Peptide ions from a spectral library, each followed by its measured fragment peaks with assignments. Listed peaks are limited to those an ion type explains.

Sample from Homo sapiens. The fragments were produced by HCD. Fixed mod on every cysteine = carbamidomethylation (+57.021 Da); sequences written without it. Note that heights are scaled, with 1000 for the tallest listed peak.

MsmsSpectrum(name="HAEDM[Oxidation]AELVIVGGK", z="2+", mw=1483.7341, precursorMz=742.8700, mz_array=[110.07, 129.10, 130.09, 147.11, 181.11, 186.12, 201.09, 204.13, 209.10, 261.16, 320.14, 338.15, 360.22, 400.65, 453.17, 457.19, 473.31, 506.72, 685.46, 710.87, 800.28, 885.54, 913.37, 948.44, 1012.43, 1083.60, 1125.53, 1212.64, 1276.64, 1283.68, 1347.68], intensity_array=[938, 615, 191, 306, 362, 86, 91, 297, 1000, 950, 217, 91, 638, 97, 154, 208, 383, 104, 104, 501, 205, 85, 333, 238, 450, 85, 250, 159, 122, 106, 76], ann=["Imm-H", "y1-H2O", "y1-NH3", "y1", "a2", "y2-H2O", "internal AE", "y2", "b2", "y3", "b3-H2O", "b3", "y4", "b7++", "b4", "b8++", "y5", "b9++", "y7", "p-CH4SO++", "b7", "y9", "b8", "b9-CH4SO", "b9", "y11-CH4SO", "b10", "y12-CH4SO", "y12", "y13-CH4SO", "y13"])
Estimated probability: 0.90